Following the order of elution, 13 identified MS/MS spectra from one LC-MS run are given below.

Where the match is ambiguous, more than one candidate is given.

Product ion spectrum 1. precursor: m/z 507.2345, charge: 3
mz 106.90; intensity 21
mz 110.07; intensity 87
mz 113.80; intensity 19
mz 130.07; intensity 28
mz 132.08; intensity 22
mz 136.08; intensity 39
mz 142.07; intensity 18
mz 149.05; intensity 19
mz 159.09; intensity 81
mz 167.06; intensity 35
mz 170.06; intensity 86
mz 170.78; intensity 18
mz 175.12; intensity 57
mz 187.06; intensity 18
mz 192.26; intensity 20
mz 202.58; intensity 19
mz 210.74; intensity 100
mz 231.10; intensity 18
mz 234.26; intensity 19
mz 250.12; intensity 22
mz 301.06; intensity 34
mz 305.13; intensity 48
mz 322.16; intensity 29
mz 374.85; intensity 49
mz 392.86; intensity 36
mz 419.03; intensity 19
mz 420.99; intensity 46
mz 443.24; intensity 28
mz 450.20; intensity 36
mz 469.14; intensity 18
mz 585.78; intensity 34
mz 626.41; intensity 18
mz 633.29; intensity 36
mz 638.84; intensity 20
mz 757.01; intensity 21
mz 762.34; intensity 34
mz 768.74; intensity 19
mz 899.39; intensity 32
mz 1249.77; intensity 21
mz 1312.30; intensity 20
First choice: WYASIHETQNDR
Reliability: high
Precursor error: -2.3 ppm; Explained intensity: 35%; Cleavages seen: 5 of 11; Measured neutral mass: 1518.682 Da
Ions assigned: 110.07 H immonium, 136.08 Y immonium, 159.09 W immonium, 175.12 y1, 322.16 a2, 450.20 y7++, 585.78 y10++, 633.29 y5, 762.34 y6, 899.39 y7

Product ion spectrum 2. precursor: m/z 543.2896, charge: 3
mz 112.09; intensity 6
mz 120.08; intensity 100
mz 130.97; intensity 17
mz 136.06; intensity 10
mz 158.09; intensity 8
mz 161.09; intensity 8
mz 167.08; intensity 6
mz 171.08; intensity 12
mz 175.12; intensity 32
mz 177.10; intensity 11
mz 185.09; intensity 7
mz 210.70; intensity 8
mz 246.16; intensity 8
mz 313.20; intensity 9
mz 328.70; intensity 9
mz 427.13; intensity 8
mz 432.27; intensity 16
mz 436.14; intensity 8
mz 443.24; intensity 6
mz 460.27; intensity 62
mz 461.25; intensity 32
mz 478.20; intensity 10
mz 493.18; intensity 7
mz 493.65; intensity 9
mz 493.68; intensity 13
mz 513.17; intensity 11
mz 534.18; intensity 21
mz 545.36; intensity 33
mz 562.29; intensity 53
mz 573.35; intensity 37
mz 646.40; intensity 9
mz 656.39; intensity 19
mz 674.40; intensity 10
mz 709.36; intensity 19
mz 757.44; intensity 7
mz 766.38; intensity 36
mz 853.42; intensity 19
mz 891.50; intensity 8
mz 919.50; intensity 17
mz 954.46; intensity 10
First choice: RGVFITTSGFTSQAR
Reliability: very high
Precursor error: -0.5 ppm; Explained intensity: 77%; Cleavages seen: 11 of 14; Measured neutral mass: 1626.847 Da
Ions assigned: 112.09 R-NH3 immonium, 120.08 F immonium, 158.09 y1-NH3, 175.12 y1, 246.16 y2, 313.20 b3, 328.70 b6-H2O++, 432.27 a4, 443.24 b4-NH3, 460.27 b4, 461.25 y4, 545.36 a5, 562.29 y5, 573.35 b5, 646.40 a6, 656.39 b6-H2O, 674.40 b6, 709.36 y6, 757.44 b7-H2O, 766.38 y7, 853.42 y8, 891.50 a9, 919.50 b9, 954.46 y9

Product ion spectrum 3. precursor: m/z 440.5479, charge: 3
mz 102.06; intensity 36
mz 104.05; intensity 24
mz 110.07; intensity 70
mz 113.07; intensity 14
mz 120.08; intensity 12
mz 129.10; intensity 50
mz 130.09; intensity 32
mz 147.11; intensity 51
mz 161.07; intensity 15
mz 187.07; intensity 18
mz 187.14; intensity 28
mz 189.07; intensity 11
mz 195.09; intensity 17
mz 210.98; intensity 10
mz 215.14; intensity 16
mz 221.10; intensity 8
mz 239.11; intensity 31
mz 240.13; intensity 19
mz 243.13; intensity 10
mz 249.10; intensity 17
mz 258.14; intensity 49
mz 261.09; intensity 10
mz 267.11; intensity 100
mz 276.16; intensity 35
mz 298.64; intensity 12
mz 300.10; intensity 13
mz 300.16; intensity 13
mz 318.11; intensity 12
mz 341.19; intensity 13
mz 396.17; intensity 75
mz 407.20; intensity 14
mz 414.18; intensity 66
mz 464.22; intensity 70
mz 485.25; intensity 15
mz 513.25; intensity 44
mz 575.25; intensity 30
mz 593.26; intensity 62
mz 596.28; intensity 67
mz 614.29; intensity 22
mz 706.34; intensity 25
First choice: HEFVTLEGMEK
Reliability: very high
Precursor error: -0.7 ppm; Explained intensity: 93%; Cleavages seen: 9 of 10; Measured neutral mass: 1318.622 Da
Ions assigned: 102.06 E immonium, 104.05 M immonium, 110.07 H immonium, 120.08 F immonium, 129.10 y1-H2O, 130.09 y1-NH3, 147.11 y1, 161.07 internal GM-CO, 187.07 internal EG, 187.14 internal TL-CO, 189.07 internal GM, 215.14 internal TL, 239.11 a2, 249.10 b2-H2O, 258.14 y2-H2O, 261.09 internal ME, 267.11 b2, 276.16 y2, 298.64 b5-H2O++, 300.10 internal EGM-H2O, 300.16 internal LEG, 318.11 internal EGM, 396.17 b3-H2O, 407.20 y3, 414.18 b3, 464.22 y4, 485.25 a4, 513.25 b4, 575.25 y5-H2O, 593.26 y5, 596.28 b5-H2O, 614.29 b5, 706.34 y6

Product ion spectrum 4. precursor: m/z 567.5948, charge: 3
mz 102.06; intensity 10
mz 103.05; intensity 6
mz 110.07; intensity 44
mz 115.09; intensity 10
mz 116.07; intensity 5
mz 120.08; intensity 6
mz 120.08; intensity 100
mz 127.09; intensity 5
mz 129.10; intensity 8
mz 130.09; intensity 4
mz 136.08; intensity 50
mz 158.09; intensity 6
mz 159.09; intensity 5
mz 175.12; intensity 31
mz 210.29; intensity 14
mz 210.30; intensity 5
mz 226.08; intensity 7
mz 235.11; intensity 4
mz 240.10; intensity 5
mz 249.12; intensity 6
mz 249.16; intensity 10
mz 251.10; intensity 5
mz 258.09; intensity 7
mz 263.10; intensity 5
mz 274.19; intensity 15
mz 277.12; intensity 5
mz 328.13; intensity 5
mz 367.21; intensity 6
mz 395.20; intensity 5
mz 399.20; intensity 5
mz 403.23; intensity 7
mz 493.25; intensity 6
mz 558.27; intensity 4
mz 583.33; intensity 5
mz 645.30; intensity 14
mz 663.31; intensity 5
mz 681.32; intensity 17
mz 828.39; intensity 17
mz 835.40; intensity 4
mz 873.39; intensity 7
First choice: SGLHYSPMFDYEVR
Reliability: very high
Precursor error: -2.3 ppm; Explained intensity: 73%; Cleavages seen: 8 of 13; Measured neutral mass: 1699.763 Da
Ions assigned: 102.06 E immonium, 110.07 H immonium, 120.08 F immonium, 136.08 Y immonium, 158.09 y1-NH3, 175.12 y1, 235.11 internal FD-CO, 251.10 internal YS, 263.10 internal FD, 274.19 y2, 367.21 a4, 395.20 b4, 403.23 y3, 558.27 b5, 645.30 b6, 663.31 y5-H2O, 681.32 y5, 828.39 y6, 873.39 b8

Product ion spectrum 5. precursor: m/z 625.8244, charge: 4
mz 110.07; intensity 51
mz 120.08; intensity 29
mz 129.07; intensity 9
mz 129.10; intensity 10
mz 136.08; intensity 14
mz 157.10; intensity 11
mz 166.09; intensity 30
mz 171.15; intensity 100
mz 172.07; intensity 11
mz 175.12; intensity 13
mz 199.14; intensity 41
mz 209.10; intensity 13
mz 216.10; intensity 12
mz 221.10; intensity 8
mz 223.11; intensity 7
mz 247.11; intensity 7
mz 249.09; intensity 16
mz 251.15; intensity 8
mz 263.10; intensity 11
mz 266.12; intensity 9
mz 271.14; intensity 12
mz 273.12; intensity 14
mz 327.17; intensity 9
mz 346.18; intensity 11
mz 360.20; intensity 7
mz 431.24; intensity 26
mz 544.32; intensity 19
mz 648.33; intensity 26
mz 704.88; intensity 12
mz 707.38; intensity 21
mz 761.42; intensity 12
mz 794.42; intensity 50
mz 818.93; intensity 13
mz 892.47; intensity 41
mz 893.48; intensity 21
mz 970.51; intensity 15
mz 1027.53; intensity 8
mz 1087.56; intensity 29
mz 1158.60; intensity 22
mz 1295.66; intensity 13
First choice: VVM[+15.9949]TNGVFDILHAGHVSYLANAR
Reliability: very high
Precursor error: -0.3 ppm; Explained intensity: 94%; Cleavages seen: 18 of 22; Measured neutral mass: 2499.268 Da
Ions assigned: 110.07 H immonium, 120.08 F immonium, 129.07 internal AG, 129.10 internal GV-CO, 136.08 Y immonium, 157.10 internal GV, 171.15 a2, 172.07 internal NG, 175.12 y1, 199.14 b2, 209.10 internal HA, 216.10 internal TN, 221.10 internal M[+15.9949]T-CO, 247.11 internal VM[+15.9949], 249.09 internal M[+15.9949]T, 251.15 internal LH, 263.10 internal FD, 266.12 internal HAG, 271.14 internal NGV, 273.12 internal TNG, 346.18 b3, 360.20 y3, 431.24 y4, 544.32 y5, 648.33 y12++, 704.88 y13++, 707.38 y6, 761.42 y14++, 794.42 y7, 818.93 y15++, 892.47 y16++, 893.48 y8, 970.51 y18++, 1027.53 y19++, 1087.56 y10, 1158.60 y11, 1295.66 y12

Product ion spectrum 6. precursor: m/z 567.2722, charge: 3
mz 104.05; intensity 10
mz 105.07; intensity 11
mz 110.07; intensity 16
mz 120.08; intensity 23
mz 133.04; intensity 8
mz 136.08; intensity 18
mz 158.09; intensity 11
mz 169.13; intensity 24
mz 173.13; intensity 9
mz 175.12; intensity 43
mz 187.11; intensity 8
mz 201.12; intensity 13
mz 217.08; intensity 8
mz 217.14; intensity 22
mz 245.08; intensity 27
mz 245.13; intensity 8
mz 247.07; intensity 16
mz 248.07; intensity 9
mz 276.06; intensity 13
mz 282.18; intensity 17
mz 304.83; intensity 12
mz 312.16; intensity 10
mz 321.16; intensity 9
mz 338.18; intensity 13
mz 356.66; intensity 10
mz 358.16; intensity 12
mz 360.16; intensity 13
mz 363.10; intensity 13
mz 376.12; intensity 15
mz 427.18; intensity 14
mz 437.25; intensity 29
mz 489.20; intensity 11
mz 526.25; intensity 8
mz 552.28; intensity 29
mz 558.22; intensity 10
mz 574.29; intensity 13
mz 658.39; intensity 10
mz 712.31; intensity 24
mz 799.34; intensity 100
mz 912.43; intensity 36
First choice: IMDELSVISC[+57.0215]DVYR
Reliability: very high
Precursor error: -0.5 ppm; Explained intensity: 76%; Cleavages seen: 10 of 13; Measured neutral mass: 1698.795 Da
Ions assigned: 104.05 M immonium, 133.04 C(cam) immonium, 136.08 Y immonium, 158.09 y1-NH3, 173.13 internal LS-CO, 175.12 y1, 187.11 internal SV, 201.12 internal LS, 217.08 internal DE-CO, 217.14 a2, 245.08 internal DE, 245.13 b2, 247.07 internal MD, 248.07 internal SC[+57.0215], 276.06 internal C[+57.0215]D, 321.16 y2-NH3, 338.18 y2, 356.66 y5++, 358.16 internal DEL, 360.16 b3, 363.10 internal SC[+57.0215]D, 376.12 internal MDE, 437.25 y3, 489.20 b4, 552.28 y4, 712.31 y5, 799.34 y6, 912.43 y7

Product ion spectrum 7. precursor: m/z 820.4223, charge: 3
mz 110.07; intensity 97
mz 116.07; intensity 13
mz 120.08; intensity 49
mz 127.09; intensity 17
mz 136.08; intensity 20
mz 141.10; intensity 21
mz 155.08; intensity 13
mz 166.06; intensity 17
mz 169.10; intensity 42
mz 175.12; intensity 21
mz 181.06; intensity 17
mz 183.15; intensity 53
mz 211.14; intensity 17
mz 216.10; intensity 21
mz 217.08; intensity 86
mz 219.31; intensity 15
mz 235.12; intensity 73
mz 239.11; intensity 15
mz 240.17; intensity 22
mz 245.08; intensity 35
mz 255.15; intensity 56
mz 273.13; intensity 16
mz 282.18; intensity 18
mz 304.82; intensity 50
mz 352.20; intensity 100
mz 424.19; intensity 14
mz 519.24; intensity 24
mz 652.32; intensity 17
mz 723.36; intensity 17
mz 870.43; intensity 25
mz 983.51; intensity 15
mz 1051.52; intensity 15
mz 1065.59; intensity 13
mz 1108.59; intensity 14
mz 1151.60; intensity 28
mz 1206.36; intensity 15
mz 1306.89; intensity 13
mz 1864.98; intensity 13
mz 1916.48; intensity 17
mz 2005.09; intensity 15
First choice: DEGPILFIHTGGAPALFAYHPHV
Reliability: high
Precursor error: +0.7 ppm; Explained intensity: 74%; Cleavages seen: 8 of 22; Measured neutral mass: 2458.245 Da
Ions assigned: 110.07 H immonium, 120.08 F immonium, 127.09 internal GP-CO, 136.08 Y immonium, 141.10 internal AP-CO, 155.08 internal GP, 169.10 internal AP, 183.15 internal PI-CO, 211.14 internal PI, 216.10 internal TGG, 217.08 a2, 235.12 internal HP, 239.11 internal HT, 245.08 b2, 255.15 y2, 282.18 internal PAL, 352.20 y3, 519.24 internal FAYH, 652.32 y5, 723.36 y6, 870.43 y7, 983.51 y8, 1151.60 y10

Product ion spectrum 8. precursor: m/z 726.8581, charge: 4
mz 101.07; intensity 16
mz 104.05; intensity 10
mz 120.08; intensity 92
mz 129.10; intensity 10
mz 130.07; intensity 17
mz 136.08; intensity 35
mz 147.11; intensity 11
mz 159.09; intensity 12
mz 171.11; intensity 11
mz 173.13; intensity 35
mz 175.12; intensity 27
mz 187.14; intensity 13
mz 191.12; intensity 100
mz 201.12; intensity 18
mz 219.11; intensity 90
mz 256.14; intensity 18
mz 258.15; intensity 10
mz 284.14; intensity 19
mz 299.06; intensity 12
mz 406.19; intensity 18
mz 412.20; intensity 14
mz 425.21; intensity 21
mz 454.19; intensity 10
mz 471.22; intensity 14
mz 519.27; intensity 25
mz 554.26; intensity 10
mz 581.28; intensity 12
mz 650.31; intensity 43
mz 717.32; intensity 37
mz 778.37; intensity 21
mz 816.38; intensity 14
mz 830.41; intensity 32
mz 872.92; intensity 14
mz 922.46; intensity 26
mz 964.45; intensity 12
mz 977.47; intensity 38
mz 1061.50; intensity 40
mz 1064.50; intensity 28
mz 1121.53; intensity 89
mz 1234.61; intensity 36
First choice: AGDNIIISQMEHHANIVPWQMLC[+57.0215]AR
Reliability: high
Precursor error: +1.4 ppm; Explained intensity: 28%; Cleavages seen: 10 of 24; Measured neutral mass: 2903.403 Da
Ions assigned: 101.07 a2, 104.05 M immonium, 159.09 W immonium, 175.12 y1, 406.19 y3, 412.20 internal PWQ, 454.19 b5-NH3, 471.22 b5, 519.27 y4, 650.31 y5, 778.37 y6, 816.38 b15++, 872.92 b16++, 922.46 b17++, 964.45 y7, 1061.50 y8

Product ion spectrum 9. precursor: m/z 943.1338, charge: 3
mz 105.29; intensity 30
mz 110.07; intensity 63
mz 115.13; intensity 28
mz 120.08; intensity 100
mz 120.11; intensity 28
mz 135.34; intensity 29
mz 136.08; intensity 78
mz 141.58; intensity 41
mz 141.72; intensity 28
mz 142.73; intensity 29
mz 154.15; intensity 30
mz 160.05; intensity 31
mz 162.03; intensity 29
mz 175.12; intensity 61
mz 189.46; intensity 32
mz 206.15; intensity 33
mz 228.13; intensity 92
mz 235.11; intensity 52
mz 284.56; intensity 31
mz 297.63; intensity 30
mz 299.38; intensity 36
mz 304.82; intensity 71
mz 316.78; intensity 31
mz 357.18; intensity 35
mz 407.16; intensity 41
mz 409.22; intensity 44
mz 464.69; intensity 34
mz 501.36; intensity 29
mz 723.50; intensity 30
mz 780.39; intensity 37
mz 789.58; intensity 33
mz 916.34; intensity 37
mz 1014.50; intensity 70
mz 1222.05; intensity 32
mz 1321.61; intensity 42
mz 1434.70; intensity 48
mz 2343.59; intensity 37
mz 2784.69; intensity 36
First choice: INEYAALGIDSFVLSGYPHLEEAYR
Reliability: high
Precursor error: -2.4 ppm; Explained intensity: 48%; Cleavages seen: 8 of 24; Measured neutral mass: 2826.380 Da
Ions assigned: 110.07 H immonium, 120.08 F immonium, 136.08 Y immonium, 175.12 y1, 228.13 b2, 235.11 internal YA, 357.18 b3, 407.16 internal NEY, 409.22 y3, 780.39 y6, 1014.50 y8, 1321.61 y11, 1434.70 y12

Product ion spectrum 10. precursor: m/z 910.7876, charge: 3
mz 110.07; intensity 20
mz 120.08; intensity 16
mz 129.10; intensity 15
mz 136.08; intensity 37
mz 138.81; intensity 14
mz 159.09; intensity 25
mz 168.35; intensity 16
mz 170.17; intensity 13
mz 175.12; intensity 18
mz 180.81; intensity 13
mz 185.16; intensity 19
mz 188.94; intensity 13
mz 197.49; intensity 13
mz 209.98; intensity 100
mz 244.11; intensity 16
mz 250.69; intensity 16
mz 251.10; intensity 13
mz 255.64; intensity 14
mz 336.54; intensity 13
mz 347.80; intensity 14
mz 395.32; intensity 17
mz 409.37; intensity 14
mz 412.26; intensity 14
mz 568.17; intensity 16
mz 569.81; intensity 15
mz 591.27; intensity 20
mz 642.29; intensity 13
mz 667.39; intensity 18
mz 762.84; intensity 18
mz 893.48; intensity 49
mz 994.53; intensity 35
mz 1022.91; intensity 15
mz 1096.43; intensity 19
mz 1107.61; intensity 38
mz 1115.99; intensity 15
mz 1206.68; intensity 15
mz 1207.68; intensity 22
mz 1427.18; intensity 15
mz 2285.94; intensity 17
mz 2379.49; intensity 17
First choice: WGLEHDEDNLMALVLTPEHLELR
Reliability: high
Precursor error: -2.7 ppm; Explained intensity: 36%; Cleavages seen: 8 of 22; Measured neutral mass: 2729.341 Da
Ions assigned: 110.07 H immonium, 159.09 W immonium, 175.12 y1, 244.11 b2, 667.39 y5, 762.84 b13++, 893.48 y7, 994.53 y8, 1096.43 b9, 1107.61 y9, 1206.68 y10, 1207.68 y10 isotope

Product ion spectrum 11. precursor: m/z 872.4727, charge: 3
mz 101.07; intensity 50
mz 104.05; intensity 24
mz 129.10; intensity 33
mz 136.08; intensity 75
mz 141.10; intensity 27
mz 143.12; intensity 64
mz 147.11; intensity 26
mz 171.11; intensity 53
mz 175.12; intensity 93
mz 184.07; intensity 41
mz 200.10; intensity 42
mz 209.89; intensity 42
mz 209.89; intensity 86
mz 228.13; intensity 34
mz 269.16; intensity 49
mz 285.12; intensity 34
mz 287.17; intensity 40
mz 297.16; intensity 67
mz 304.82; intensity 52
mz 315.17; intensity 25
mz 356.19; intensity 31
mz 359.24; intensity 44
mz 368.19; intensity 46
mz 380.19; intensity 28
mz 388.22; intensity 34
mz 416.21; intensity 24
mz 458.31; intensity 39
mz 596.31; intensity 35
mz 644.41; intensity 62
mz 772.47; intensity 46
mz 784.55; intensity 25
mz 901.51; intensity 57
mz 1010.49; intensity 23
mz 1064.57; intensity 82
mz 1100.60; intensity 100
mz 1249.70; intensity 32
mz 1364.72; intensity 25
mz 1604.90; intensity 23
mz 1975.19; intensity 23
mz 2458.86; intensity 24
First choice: GSGLTPAQALDKLDALYEQSVVALR
Reliability: high
Precursor error: -0.1 ppm; Explained intensity: 65%; Cleavages seen: 10 of 24; Measured neutral mass: 2614.396 Da
Ions assigned: 101.07 Q immonium, 136.08 Y immonium, 143.12 internal GL-CO, 171.11 internal GL, 175.12 y1, 184.07 b3-H2O, 200.10 internal AQ, 287.17 a4, 297.16 b4-H2O, 315.17 b4, 359.24 y3, 368.19 internal PAQA, 388.22 a5, 416.21 b5, 458.31 y4, 596.31 internal PAQALD, 644.41 y6, 772.47 y7, 901.51 y8, 1064.57 y9, 1100.60 y20++, 1604.90 y14

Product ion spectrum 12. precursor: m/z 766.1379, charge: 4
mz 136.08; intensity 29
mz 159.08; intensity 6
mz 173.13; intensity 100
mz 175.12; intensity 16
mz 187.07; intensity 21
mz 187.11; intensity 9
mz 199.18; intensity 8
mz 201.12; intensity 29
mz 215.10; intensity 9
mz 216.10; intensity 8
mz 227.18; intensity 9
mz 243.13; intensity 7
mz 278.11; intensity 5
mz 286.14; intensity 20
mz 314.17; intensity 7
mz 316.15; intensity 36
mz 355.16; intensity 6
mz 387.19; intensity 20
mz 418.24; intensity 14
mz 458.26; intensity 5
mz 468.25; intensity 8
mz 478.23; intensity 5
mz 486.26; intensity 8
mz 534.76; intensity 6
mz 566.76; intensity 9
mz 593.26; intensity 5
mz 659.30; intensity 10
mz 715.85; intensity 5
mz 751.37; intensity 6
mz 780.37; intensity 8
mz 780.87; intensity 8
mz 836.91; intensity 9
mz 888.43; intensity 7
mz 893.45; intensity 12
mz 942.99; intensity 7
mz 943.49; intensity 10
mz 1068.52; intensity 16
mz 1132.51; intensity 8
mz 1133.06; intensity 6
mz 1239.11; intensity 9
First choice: SIDAVVDVTNYVLLELGQPM[+15.9949]HAFDKDR
Reliability: very high
Precursor error: -0.0 ppm; Explained intensity: 95%; Cleavages seen: 16 of 26; Measured neutral mass: 3060.522 Da
Ions assigned: 136.08 Y immonium, 159.08 internal DA-CO, 173.13 a2, 175.12 y1, 187.07 internal DA, 187.11 internal VD-CO, 199.18 internal LL-CO, 201.12 b2, 215.10 internal VD, 216.10 internal TN, 227.18 internal LL, 243.13 internal LE, 278.11 internal NY, 286.14 internal DAV, 314.17 internal VVD, 316.15 b3, 387.19 b4, 418.24 y3, 458.26 a5, 468.25 b5-H2O, 478.23 internal VTNY, 486.26 b5, 534.76 y9-CH4SO++, 566.76 y9++, 659.30 y11++, 715.85 y12++, 751.37 y6, 780.37 y13++, 780.87 y13++ isotope, 836.91 y14++, 888.43 y7, 893.45 y15++, 942.99 y16++, 943.49 y16++ isotope, 1068.52 y9-CH4SO, 1239.11 y21++

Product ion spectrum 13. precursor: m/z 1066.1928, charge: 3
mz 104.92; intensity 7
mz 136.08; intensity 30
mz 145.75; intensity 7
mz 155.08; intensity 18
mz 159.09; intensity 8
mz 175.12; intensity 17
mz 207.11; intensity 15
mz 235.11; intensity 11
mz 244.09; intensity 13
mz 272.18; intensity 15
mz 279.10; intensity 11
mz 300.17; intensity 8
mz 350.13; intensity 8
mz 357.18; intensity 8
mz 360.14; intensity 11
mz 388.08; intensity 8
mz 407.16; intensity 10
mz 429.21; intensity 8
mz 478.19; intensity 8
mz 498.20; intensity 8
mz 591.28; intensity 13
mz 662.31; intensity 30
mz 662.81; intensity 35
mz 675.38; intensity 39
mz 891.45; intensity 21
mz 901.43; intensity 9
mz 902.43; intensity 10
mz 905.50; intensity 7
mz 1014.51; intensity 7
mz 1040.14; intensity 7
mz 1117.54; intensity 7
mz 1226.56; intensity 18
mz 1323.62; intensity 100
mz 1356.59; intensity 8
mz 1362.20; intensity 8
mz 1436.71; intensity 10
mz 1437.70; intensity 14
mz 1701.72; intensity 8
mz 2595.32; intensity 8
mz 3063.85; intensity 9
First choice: WIETEEILGVAYDQIIPGYDTDATNTLR
Reliability: high
Precursor error: -1.4 ppm; Explained intensity: 81%; Cleavages seen: 10 of 27; Measured neutral mass: 3195.557 Da
Ions assigned: 136.08 Y immonium, 155.08 internal PG, 159.09 W immonium, 175.12 y1, 207.11 internal AY-CO, 235.11 internal AY, 244.09 internal DQ, 272.18 a2, 279.10 internal YD, 300.17 b2, 350.13 internal AYD, 357.18 internal DQI, 360.14 internal ETE, 407.16 internal YDQ, 429.21 b3, 478.19 internal AYDQ, 662.31 y12++, 662.81 y12++ isotope, 675.38 y6, 891.45 y8, 901.43 b7, 1014.51 b8, 1226.56 y11, 1323.62 y12, 1436.71 y13, 1437.70 y13 isotope

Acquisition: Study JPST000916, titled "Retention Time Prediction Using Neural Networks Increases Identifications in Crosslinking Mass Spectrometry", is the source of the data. Taxon: Escherichia coli. Enzyme used for proteolysis: trypsin. Acquisition was done on Q Exactive.